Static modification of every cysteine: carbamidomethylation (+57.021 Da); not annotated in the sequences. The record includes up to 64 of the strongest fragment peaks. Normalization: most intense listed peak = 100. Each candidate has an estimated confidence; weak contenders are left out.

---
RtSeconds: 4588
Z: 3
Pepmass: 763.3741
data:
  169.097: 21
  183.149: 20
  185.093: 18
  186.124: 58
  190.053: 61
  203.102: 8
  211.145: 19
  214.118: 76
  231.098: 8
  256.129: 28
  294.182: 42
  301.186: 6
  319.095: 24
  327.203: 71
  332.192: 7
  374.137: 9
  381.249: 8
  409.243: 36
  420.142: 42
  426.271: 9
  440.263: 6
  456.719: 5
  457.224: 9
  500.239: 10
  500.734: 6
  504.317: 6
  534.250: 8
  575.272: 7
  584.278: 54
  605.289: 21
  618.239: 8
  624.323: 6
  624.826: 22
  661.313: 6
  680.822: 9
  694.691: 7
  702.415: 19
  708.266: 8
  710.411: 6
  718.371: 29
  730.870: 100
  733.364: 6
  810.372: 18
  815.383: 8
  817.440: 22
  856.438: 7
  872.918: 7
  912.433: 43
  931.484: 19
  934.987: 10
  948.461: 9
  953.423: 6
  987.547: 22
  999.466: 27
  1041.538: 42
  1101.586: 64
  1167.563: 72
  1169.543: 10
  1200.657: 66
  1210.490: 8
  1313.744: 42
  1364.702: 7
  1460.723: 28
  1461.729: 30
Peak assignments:
b1: 190.053
int PAS: 256.129
int PPV: 294.182
b2: 319.095
int PTPL: 409.243
b3: 420.142
y4: 440.263
y8^2: 456.719
y9^2: 500.239
int PLPPV: 504.317
y11-H2O^2: 575.272
y11^2: 584.278
b5: 618.239
y14^2: 730.870
b7-H2O: 810.372
y7: 815.383
y8: 912.433
y18^2: 934.987
y9: 999.466
y11: 1167.563
y14: 1460.723
y14 13C: 1461.729
Sequence: (ac)-M(ox)ETPTPLPPVPASPTCNPAPR
Est. probability: 99%
Mods: acetylation on the N-terminus and oxidation on M1
Calculated mass: 2287.0977 Da
Precursor mass error: +1.2 ppm
Intensity explained: 44%
Bond coverage: 10 of 20
Protein match: Zinc finger and BTB domain-containing protein 9 (ZBTB9, Q96C00)
Residues: 1-21
Species: Homo sapiens
Residues the ladder does not order: P4-T5, P6-L7, P8-V10, P11-A12, T15-N17, P18-R21

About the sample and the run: Biological source: Homo sapiens. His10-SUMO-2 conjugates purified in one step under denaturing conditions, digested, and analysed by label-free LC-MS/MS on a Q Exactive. Recorded for this sample: strain: U2OS; treatment: hydroxyurea; time: 2 h; extract: His10-SUMO-2 conjugate purification (denaturing). The sample was digested using trypsin. Fragmented by HCD.